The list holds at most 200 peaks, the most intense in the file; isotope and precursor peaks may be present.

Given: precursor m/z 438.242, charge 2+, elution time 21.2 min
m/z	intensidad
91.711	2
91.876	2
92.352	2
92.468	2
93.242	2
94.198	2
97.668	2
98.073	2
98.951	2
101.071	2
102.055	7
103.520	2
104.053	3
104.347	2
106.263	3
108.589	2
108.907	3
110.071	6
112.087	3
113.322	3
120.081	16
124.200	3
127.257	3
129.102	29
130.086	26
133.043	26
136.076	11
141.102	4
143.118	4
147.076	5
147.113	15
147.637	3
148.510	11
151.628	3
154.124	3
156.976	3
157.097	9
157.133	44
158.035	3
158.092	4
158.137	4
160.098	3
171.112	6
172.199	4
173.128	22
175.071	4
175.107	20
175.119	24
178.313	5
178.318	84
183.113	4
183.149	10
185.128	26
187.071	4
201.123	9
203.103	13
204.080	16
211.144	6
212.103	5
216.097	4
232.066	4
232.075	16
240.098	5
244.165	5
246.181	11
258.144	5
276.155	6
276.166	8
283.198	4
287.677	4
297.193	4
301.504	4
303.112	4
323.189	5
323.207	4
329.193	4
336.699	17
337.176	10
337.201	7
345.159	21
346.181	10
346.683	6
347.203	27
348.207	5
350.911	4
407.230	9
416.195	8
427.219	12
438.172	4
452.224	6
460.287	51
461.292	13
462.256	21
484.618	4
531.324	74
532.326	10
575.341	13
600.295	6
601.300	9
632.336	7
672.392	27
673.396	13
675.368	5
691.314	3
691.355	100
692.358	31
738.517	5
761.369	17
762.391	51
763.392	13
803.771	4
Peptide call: LAC[+57.0215]ALATR (0.70); else LAC[+57.0215]AIATR (0.30)
Precursor neutral mass: 874.469 Da
Annotation under the best match: [(175.119, "y1"), (276.166, "y2"), (347.203, "y3"), (460.287, "y4"), (531.324, "y5"), (691.355, "y6"), (346.181, "y6²⁺"), (762.391, "y7"), (185.128, "b2"), (345.159, "b3"), (416.195, "b4"), (158.092, "y1-NH3"), (329.193, "y3-H2O"), (337.176, "y6-H2O²⁺"), (157.133, "a2"), (303.112, "int AC[+57.0215]A"), (112.087, "R-NH3 immonium"), (133.043, "C(cam) immonium"), (158.137, "a2 iso1"), (346.683, "y6²⁺ iso1"), (348.207, "y3 iso1"), (461.292, "y4 iso1"), (532.326, "y5 iso1"), (692.358, "y6 iso1"), (763.392, "y7 iso1")]

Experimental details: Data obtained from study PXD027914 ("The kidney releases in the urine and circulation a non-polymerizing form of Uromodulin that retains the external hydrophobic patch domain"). Experimental condition: organism: Homo sapiens; method: Orbitrap Fusion Lumos, trypsin digest, EThcD. The digesting enzyme was trypsin. Fragmented by HCD.